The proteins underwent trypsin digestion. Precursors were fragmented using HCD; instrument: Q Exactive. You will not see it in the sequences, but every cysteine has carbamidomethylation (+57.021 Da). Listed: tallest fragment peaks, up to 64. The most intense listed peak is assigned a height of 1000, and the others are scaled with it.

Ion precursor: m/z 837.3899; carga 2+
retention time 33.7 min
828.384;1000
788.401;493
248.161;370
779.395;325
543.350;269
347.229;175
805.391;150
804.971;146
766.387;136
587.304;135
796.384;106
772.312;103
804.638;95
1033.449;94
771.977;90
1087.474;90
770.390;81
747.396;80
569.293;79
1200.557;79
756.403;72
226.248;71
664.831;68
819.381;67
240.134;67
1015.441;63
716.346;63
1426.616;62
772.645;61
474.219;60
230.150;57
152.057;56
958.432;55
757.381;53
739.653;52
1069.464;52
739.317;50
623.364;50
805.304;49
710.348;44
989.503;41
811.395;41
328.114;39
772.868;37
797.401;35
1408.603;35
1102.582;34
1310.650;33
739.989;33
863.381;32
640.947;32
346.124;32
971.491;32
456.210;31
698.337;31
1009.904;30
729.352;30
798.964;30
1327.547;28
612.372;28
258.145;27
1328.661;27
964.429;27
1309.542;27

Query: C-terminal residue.
Lysine, i.e. K.

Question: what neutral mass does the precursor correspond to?
Computed: 1672.765 Da. Method: (m/z − 1.00728) × 2.

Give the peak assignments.
230.150,y2-H2O
240.134,int(EK-H2O)
248.161,y2
258.145,int(EK)
328.114,b3-H2O
346.124,b3
347.229,y3
456.210,b4-H2O
474.219,b4
543.350,y5
569.293,b5-H2O
587.304,b5
612.372,y6-H3PO4
664.831,y11 2+
698.337,b6-H2O
710.348,y6
716.346,b6
729.352,y12 2+
772.868,y13 2+
788.401,prec-H3PO4 2+
805.391,prec-CH4SO 2+
811.395,y7
828.384,prec-H2O 2+
863.381,b7
958.432,y8
964.429,b8
989.503,y9-H3PO4
1033.449,b9-H3PO4
1069.464,y9-H2O
1087.474,y9
1102.582,y10-H3PO4
1200.557,y10
1309.542,b11-H2O
1310.650,y11-H2O
1327.547,b11
1328.661,y11
1408.603,b12-H2O
1426.616,b12

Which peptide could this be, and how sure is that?
1) ESEKIEM(ox)TS(ph)PVVTK, 0.99

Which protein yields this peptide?
SOUL heme-binding family protein (SOUL-1, F4IRX7), residues 128 to 141; number of other genes with the same peptide: 3.

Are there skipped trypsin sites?
The count is 1, after K4.

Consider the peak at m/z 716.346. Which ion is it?
The annotation at m/z 716.346 is b6, which stands for the first 6 residues (ESEKIE), charge 1+.

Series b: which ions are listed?
b3, b4, b5, b6, b7, b8, b11 and b12.